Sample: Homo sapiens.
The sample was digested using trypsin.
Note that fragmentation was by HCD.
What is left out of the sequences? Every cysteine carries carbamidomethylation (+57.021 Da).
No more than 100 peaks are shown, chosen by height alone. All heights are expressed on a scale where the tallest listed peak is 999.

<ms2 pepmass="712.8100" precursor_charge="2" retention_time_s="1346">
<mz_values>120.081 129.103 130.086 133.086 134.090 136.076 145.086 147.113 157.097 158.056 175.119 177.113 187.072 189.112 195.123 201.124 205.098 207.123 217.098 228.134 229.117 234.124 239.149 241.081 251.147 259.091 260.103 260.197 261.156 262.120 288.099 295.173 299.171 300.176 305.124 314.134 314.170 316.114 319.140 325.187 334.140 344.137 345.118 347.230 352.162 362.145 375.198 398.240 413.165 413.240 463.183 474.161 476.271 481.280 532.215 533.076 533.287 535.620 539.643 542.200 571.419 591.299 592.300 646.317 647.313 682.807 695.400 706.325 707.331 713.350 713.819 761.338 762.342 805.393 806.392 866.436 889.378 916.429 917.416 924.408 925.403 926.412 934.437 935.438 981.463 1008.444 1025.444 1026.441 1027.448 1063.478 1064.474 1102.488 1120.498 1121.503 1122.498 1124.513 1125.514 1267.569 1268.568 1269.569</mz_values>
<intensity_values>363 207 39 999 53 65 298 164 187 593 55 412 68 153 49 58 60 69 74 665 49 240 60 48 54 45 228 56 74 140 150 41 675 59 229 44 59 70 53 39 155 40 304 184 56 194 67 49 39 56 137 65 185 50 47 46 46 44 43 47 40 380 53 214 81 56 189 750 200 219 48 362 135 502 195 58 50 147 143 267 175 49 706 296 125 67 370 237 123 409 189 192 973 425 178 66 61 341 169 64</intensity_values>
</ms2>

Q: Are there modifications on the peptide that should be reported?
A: Yes. The peptide carries the following: carbamylation on the N-terminus.

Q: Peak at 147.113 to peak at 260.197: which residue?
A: Observed 113.084, residue mass 113.084, matched to leucine or isoleucine (L/I).

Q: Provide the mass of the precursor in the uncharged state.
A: (m/z − 1.00728) × 2 = 1423.605 Da.

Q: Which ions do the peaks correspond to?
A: 147.113 [y1 +K], 260.197 [y2 +L], 347.230 [y3 +S], 476.271 [y4 +E], 591.299 [y5 +D], 706.325 [y6 +D], 805.393 [y7 +V], 934.437 [y8 +E], 1063.478 [y9 +E], 1120.498 [y10 +G], 1267.569 [y11 +F], 158.056 [b1 +[Carbamyl]-N], 305.124 [b2 +F], 362.145 [b3 +G], 129.103 [y1-H2O], 130.086 [y1-NH3], 916.429 [y8-H2O], 917.416 [y8-NH3], 1102.488 [y10-H2O], 288.099 [b2-NH3], 344.137 [b3-H2O], 345.118 [b3-NH3], 474.161 [b4-NH3], 187.072 [internal GE], 201.124 [internal SL], 205.098 [internal FG], 229.117 [internal EV], 241.081 [internal EE-H2O], 259.091 [internal EE], 316.114 [internal GEE], 334.140 [internal FGE], 463.183 [internal FGEE], 120.081 [immonium F], 592.300 [y5 isotope], 707.331 [y6 isotope], 806.392 [y7 isotope], 935.438 [y8 isotope], 1064.474 [y9 isotope], 1121.503 [y10 isotope], 1122.498 [y10 2nd isotope], 1268.568 [y11 isotope], 1269.569 [y11 2nd isotope]

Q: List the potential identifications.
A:
  [Carbamyl]-NFGEEVDDESLK (99%)

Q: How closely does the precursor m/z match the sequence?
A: That is an error of -3.4 ppm, since the calculated m/z is 712.8124.

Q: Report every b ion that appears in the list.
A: b1, b2 and b3.